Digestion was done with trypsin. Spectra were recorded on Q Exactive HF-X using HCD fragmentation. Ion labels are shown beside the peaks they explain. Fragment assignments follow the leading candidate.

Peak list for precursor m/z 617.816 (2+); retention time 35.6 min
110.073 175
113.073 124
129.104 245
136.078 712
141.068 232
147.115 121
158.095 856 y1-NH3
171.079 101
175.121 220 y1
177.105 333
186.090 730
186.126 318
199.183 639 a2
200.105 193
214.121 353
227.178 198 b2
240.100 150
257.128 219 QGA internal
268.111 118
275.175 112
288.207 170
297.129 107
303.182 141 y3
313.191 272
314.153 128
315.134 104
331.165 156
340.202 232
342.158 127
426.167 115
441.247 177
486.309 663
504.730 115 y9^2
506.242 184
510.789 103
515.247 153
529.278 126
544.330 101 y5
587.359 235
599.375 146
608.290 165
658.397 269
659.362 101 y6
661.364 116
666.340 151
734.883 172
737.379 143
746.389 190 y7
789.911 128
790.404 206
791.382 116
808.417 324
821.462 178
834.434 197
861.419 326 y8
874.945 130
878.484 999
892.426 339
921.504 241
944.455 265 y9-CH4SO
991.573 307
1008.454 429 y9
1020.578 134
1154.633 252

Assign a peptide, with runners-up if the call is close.
LIM(ox)DSDLQGAR
Probability: 99%
Other possibilities: -